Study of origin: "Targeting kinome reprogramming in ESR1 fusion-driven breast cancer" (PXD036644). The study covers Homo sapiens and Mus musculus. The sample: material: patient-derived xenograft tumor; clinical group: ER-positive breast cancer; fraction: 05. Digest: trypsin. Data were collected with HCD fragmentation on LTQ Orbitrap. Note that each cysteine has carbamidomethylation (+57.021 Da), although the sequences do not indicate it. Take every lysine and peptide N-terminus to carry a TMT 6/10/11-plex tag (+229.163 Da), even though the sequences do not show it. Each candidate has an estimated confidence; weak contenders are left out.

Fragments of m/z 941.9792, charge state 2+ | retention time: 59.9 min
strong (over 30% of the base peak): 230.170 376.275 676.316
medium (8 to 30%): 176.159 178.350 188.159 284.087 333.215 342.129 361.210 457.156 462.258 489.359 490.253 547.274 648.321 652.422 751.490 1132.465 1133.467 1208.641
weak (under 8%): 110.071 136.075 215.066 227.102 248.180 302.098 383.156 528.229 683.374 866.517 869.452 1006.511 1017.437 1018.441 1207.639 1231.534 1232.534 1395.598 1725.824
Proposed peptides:
#1 MEGEPEDDVYLK, very high, 99%
Mods: only the fixed ones | Elemental formula: C77[13C]8H133N15[15N]2O28S | Precursor mass error: +0.1 ppm | Bond coverage: 9 of 11 | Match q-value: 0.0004 | Protein match: Large ribosomal subunit protein uL1m (MRPL1, Q9BYD6) | Protein's organism: Homo sapiens | Precursor neutral mass: 1881.944 Da | Specificity: one end was not made by the enzyme | Order not fixed by the main ion series: P5-D7
Peak labels:
- 376.275: y1
- 489.359: y2
- 652.422: y3
- 751.490: y4
- 866.517: y5
- 1207.639: y8
- 361.210: b1
- 490.253: b2
- 547.274: b3
- 676.316: b4
- 1017.437: b7
- 1132.465: b8
- 1231.534: b9
- 333.215: a1
- 462.258: a2
- 648.321: a4
- 227.102: internal-EP
- 342.129: internal-PED
- 457.156: internal-PEDD
- 136.075: immonium Y
- 230.170: tag ion
- 1018.441: b7 M+1
- 1133.467: b8 M+1
- 1232.534: b9 M+1